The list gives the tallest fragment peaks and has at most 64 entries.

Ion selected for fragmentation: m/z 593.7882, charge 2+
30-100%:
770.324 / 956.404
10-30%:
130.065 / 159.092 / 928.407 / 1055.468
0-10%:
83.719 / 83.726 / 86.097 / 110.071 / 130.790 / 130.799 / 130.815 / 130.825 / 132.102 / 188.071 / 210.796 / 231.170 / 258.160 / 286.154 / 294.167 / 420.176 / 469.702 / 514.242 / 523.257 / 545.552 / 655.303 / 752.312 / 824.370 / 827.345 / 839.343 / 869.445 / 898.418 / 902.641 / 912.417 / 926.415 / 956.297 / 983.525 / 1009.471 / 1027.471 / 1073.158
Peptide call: HRTEMDWVL
Assignment confidence: very high
Calculated mass: 1185.5601 Da
Mass error: +1.5 ppm
Backbone bonds with an ion: 5 of 8
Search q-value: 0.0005
Protein: Heterogeneous nuclear ribonucleoprotein F (HNRNPF, P52597)
Residues: 89-97
Protein's organism: Homo sapiens
Residues the ladder does not order: H1-R2, T3-M5
Peak identities: 86.097 is immonium L/I | 110.071 is immonium H | 132.102 is y1 | 159.092 is immonium W | 231.170 is y2 | 258.160 is int(WV-CO) | 286.154 is int(WV) | 294.167 is b2 | 469.702 is b7-H2O++ | 655.303 is b5 | 752.312 is b6-H2O | 770.324 is b6 | 928.407 is a7 | 956.404 is b7 | 1027.471 is a8 | 1055.468 is b8

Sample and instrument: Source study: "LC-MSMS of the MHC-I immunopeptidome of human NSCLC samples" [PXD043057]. Species: Homo sapiens. Sample details: material: lung tumor tissue; clinical group: non-small cell lung carcinoma; extract: MHC class I immunoprecipitation (W6/32), eluted peptides. Enzyme field: none; sample not digested. Instrument used: orbitrap.